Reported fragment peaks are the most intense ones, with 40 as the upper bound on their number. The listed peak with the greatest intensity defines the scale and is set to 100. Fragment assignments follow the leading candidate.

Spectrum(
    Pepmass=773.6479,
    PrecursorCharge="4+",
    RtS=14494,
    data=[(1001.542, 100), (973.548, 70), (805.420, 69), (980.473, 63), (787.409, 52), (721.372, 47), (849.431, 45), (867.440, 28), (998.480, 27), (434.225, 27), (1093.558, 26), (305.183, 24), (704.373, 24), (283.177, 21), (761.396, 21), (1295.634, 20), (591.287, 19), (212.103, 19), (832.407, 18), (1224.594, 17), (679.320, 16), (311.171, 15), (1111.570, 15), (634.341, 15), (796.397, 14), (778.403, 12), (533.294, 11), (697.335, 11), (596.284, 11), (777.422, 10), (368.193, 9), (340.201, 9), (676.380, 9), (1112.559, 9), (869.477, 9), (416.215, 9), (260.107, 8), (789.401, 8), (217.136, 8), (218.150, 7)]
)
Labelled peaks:
m/z 218.150: y2
m/z 305.183: y3
m/z 434.225: y4
m/z 533.294: y5
m/z 634.341: y6
m/z 721.372: y7
m/z 849.431: y8
m/z 980.473: y9
m/z 1093.558: y10
m/z 1224.594: y11
m/z 1295.634: y12
m/z 591.287: b5
m/z 704.373: b6
m/z 805.420: b7
m/z 1001.542: b9
m/z 416.215: y4-H2O
m/z 832.407: y8-NH3
m/z 787.409: b7-H2O
m/z 676.380: a6
m/z 777.422: a7
m/z 973.548: a9
m/z 212.103: internal PGG
m/z 260.107: internal MQ
m/z 311.171: internal VPGG
m/z 368.193: internal PGGVG
Top hit: ERASFITPVPGGVGPMTVAMLMQSTVESAK
ID confidence: 99%
Modified residues: none | Molecular formula: C134H223N35O42S3 | Monoisotopic mass: 3090.5552 Da | Precursor mass error: +2.4 ppm | Explained intensity: 77% | Measured neutral mass: 3090.562 Da | Stretches of unproven order: E1-F5, P8-V9, P10-V18, A29-K30

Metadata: The sample is from Homo sapiens. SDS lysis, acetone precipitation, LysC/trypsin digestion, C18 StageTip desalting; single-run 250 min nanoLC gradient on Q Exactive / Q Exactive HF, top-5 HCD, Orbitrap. Conditions of this sample: material: cell line; strain: OVCAR5. Proteolysis: trypsin. For these spectra the fragmentation method was HCD.